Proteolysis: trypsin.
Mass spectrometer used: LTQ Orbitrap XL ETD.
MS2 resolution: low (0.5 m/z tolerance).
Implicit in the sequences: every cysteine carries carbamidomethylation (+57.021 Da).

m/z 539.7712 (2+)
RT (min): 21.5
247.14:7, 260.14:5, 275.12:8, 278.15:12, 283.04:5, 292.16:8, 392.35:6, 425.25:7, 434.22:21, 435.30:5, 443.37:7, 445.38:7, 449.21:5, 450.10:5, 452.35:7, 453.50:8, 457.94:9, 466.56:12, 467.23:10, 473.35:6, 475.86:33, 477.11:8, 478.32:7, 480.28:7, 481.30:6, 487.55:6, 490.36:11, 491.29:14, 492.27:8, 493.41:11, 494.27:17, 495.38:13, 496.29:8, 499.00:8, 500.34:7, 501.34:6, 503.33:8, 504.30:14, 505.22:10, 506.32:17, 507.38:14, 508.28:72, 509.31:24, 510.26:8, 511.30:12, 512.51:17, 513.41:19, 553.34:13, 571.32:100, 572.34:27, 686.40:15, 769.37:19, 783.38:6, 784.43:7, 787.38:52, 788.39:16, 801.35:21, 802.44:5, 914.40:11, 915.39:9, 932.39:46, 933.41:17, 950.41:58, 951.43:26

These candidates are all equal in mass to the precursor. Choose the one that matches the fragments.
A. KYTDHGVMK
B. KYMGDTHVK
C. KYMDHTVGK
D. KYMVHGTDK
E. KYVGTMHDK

Best fit: A

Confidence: firm
What each peak is:
y5	571.32
b4	508.28
y8	950.41
y7	787.38
b8	932.39
y8²⁺	475.86
y5+i	572.34
y8+i	951.43
b4+i	509.31
y4	434.22
b7	801.35
y7-H2O	769.37
y7+i	788.39
y6	686.40
b4-NH3	491.29
y2	278.15
b8-H2O	914.40
b2	292.16
b2-NH3	275.12
b7-NH3	784.43
a4	480.28
b7-H2O	783.38
b7+i	802.44
y4+i	435.30
y2-H2O	260.14